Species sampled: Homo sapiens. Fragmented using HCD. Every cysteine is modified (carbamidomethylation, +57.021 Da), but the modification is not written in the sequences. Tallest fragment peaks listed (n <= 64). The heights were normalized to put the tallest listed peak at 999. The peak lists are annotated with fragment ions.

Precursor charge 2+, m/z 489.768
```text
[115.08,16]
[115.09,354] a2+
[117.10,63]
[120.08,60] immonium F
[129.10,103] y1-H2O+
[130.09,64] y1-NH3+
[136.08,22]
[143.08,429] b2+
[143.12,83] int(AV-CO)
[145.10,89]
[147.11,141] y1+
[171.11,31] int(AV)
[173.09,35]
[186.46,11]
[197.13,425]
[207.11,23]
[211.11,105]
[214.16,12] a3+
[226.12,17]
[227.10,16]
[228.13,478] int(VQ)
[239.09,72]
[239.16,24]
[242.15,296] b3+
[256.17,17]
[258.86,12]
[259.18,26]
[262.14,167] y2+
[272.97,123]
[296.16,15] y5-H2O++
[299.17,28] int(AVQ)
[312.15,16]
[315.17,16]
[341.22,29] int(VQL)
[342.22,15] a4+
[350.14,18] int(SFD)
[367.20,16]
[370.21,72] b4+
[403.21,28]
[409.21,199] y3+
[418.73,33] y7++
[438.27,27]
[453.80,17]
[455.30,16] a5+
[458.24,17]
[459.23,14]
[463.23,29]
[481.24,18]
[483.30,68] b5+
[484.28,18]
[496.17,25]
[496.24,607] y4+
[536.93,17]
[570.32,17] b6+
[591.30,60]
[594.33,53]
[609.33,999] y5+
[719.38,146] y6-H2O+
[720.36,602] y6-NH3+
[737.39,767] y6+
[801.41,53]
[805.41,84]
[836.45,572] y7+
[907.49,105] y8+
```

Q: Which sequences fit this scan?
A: AAVQLSFDK (confidence 0.99)